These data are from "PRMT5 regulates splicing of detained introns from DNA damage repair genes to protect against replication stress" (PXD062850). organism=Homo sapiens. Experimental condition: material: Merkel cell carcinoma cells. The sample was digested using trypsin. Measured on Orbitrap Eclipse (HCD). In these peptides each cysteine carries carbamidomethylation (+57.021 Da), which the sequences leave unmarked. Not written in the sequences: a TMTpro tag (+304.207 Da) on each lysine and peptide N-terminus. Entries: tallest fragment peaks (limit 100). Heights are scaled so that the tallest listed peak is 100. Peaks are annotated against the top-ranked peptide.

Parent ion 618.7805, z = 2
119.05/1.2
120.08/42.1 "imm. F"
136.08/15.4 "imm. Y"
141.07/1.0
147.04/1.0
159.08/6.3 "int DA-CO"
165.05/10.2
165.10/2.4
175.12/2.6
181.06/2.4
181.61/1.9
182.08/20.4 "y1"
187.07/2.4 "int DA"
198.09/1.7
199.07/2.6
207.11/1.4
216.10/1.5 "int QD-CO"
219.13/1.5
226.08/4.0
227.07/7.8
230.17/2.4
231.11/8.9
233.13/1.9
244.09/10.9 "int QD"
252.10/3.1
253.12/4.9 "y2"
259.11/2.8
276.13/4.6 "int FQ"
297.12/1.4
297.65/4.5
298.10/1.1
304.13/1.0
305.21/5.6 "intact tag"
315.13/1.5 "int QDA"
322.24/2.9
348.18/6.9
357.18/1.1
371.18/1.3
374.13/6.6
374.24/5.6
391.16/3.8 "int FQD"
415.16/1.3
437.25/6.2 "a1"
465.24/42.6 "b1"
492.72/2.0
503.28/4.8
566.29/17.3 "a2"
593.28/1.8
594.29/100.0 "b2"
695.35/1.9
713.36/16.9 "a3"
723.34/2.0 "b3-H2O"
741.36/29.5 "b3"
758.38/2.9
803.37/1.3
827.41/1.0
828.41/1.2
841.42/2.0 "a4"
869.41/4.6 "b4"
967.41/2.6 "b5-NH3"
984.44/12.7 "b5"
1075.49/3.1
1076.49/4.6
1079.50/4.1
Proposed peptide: CEFQDAY
Posterior probability: 0.99
Lower-ranked matches: none close
Mods: only the fixed ones | Error: +0.9 ppm | Intensity explained: 74% | Bonds covered: 6 of 6 | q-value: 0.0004 | Source protein: 60 kDa heat shock protein, mitochondrial (HSPD1, P10809) | Organism: Homo sapiens | Observed mass: 1235.546 Da